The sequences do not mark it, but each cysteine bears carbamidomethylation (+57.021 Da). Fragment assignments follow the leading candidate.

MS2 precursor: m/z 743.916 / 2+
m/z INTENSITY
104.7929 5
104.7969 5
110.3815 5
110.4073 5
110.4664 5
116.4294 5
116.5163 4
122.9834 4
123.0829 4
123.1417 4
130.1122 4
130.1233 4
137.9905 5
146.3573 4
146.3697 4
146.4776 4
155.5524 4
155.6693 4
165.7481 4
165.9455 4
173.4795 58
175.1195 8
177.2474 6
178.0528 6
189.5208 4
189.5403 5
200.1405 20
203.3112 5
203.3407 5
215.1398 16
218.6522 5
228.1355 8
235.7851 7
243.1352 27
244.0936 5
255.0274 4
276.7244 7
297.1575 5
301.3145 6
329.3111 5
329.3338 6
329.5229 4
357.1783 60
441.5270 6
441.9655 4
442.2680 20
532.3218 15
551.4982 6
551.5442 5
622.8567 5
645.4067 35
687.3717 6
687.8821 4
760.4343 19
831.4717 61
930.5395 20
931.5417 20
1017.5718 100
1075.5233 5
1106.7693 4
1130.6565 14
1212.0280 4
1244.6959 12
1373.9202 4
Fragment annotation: 175.1195: y1+ +R; 532.3218: y5+; 645.4067: y6+ +L; 760.4343: y7+ +D; 831.4717: y8+ +A; 930.5395: y9+ +V; 1017.5718: y10+ +S; 1130.6565: y11+ +I; 1244.6959: y12+ +N; 622.8567: y12++; 687.3717: y13++ +E; 243.1352: b2+ +LE; 357.1783: b3+ +N; 215.1398: a2+; 200.1405: int(AK); 228.1355: int(NI); 244.0936: int(EN); 931.5417: y9+ isotope
Rank 1: LENISVADLGTAKR
Probability: 99%
Monoisotopic mass: 1485.8151 Da
Bonds covered: 10 of 13
Species: Nitratidesulfovibrio vulgaris
Order not shown by the fragments: G10-K13

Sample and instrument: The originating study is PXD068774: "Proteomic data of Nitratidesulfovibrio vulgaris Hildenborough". Source species: Nitratidesulfovibrio vulgaris str. Hildenborough. Experimental condition: strain: Hildenborough DSM 644; material: whole cell pellet; treatment: no sulfamethoxazole; dose: 0 µM; medium: hydrogen, acetate, sulfate; time: day 31, late stationary phase; extract: tryptic digest of crude extract. The proteins underwent trypsin digestion. The instrument was Orbitrap Fusion, and the fragmentation method was HCD.